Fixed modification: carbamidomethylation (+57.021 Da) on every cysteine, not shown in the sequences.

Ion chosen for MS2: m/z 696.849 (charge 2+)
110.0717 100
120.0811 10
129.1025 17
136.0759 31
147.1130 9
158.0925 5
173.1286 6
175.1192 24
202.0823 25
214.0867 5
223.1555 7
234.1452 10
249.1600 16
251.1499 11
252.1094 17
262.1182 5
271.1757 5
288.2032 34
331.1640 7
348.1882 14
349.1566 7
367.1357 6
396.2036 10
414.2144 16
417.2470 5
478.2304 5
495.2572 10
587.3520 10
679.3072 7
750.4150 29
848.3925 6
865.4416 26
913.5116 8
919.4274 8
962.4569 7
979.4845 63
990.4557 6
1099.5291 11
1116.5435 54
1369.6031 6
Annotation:
y1+ 175.12
y2+ 288.20
y3+ 417.25
y5+ 587.35
y6+ 750.42
y7+ 865.44
y8+ 979.48
y9+ 1116.54
b3+ 414.21
y1-NH3+ 158.09
y2-NH3+ 271.18
y8-NH3+ 962.46
b3-H2O+ 396.20
a2+ 249.16
int(LH-CO) 223.16
int(LH) 251.15
int(HN) 252.11
int(HND) 367.14
H immonium 110.07
Y immonium 136.08
First choice: YLHNDYAVELR
Chance of being right: 0.99
Other candidates: nothing close
Formula: C63H93N17O19 | Calculated monoisotopic mass: 1391.6834 Da | Intensity explained: 72% | Bond coverage: 8 of 10 | Measured neutral mass: 1391.683 Da

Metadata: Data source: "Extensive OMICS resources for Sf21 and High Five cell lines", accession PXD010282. Species listed for the study: Spodoptera frugiperda and Trichoplusia ni. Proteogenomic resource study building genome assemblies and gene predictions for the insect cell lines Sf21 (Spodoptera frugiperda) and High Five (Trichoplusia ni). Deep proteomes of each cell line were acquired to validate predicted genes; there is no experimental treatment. Conditions of this sample: strain: Sf21; material: cells; extract: tryptic peptides, high pH reversed-phase prefractionated; method: MaxQuant Andromeda peak list, HCD FTMS. Peptides were produced with trypsin as the protease. Charge deconvolution was applied to those fragments whose charge was readable.